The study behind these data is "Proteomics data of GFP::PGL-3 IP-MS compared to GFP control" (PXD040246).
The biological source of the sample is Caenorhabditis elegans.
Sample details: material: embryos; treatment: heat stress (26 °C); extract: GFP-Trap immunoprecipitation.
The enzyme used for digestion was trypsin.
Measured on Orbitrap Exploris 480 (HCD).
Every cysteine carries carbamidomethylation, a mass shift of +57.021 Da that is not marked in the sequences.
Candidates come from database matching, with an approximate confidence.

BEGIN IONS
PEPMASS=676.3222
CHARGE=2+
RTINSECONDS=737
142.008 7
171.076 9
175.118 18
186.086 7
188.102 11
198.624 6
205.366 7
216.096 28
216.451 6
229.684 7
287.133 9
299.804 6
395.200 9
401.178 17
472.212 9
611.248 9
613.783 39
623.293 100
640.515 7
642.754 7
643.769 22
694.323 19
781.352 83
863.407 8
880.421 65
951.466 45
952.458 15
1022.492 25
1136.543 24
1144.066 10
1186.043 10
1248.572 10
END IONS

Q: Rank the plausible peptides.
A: NTNAAVSGNQGYR
Certainty: firm

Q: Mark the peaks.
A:
| m/z | ion |
|---|---|
| 175.118 | y1 |
| 395.200 | y3 |
| 694.323 | y6 |
| 781.352 | y7 |
| 880.421 | y8 |
| 951.466 | y9 |
| 1022.492 | y10 |
| 1136.543 | y11 |
| 216.096 | b2 |
| 401.178 | b4 |
| 472.212 | b5 |
| 188.102 | a2 |
| 186.086 | int. NA |
| 287.133 | int. TNA |

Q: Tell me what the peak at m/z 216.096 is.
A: m/z 216.096 corresponds to b2, i.e. the first 2 residues (NT), charge 1+.